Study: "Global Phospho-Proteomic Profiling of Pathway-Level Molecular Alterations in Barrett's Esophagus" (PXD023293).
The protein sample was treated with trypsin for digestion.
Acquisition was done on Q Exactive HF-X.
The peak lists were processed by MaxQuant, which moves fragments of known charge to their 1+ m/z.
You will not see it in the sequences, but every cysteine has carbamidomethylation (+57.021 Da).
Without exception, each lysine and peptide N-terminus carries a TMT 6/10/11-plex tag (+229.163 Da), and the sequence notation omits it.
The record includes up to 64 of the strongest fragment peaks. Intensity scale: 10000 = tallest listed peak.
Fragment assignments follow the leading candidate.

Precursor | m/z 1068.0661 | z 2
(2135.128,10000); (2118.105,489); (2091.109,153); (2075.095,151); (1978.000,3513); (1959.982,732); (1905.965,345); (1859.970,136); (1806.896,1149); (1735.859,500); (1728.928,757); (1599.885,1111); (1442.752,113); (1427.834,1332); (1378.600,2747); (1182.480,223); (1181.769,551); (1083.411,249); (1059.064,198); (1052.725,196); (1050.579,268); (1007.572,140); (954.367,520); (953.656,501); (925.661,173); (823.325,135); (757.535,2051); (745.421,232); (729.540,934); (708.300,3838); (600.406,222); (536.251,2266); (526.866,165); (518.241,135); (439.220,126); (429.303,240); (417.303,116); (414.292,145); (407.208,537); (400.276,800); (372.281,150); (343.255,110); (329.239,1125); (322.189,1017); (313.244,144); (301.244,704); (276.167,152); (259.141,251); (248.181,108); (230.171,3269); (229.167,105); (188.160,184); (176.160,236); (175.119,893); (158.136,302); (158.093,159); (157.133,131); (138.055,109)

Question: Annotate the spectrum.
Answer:
175.119,y1
276.167,y2
407.208,y3
536.251,y4
708.300,y6
823.325,y7
954.367,y8
1083.411,y9
1182.480,y10
1378.600,y12
1735.859,y13
1806.896,y14
329.239,b1
400.276,b2
757.535,b3
953.656,b5
1052.725,b6
1181.769,b7
1427.834,b9
1599.885,b11
1728.928,b12
1859.970,b13
158.093,y1-NH3
259.141,y2-NH3
518.241,y4-H2O
301.244,a1
372.281,a2
729.540,a3
925.661,a5
1059.064,precursor-H2O^2
2135.128,precursor
429.303,int. AK
230.171,tag ion

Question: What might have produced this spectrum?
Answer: VAKPVVEMDGDEMTR (prob. 99%)

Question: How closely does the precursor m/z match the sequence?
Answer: Referenced to the computed m/z of 1068.0657, the error is +0.4 ppm.

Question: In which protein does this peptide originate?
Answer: Isocitrate dehydrogenase [NADP], mitochondrial (IDH2, P48735), residues 46 to 60.

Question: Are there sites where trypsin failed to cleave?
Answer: No site was missed.

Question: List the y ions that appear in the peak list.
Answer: y1, y2, y3, y4, y6, y7, y8, y9, y10, y12, y13 and y14.